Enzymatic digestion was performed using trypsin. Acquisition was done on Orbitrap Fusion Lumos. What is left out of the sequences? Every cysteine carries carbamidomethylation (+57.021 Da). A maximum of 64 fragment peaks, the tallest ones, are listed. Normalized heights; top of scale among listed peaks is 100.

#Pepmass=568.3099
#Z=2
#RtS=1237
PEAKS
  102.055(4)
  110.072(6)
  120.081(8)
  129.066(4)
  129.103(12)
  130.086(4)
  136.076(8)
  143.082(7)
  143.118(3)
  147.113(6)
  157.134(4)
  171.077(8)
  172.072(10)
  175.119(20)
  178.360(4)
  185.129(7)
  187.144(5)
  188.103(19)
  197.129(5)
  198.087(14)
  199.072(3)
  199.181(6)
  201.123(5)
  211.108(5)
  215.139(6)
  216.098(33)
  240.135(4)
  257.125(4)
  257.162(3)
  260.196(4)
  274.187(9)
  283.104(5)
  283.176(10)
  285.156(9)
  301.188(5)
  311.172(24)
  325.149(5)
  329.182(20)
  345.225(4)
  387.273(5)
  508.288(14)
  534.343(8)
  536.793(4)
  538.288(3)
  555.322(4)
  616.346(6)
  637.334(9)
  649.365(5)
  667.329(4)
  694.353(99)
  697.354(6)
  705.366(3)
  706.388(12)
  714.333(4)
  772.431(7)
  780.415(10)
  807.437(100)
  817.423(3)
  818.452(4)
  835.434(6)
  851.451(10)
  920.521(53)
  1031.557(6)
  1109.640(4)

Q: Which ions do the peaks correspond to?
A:
mz,ion
102.06,immonium E
136.08,immonium Y
175.12,y(1)
187.14,internal TL-CO
188.10,a(2)
197.13,internal TL-H2O
198.09,b(2)-H2O
199.07,b(2)-NH3
215.14,internal TL
216.10,b(2)
257.16,y(2)-NH3
274.19,y(2)
301.19,a(3)
311.17,b(3)-H2O
329.18,b(3)
345.23,y(3)
508.29,y(4)
637.33,y(5)
694.35,y(6)
807.44,y(7)
920.52,y(8)

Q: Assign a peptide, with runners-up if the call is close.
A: NTLLGEYAVR (99%)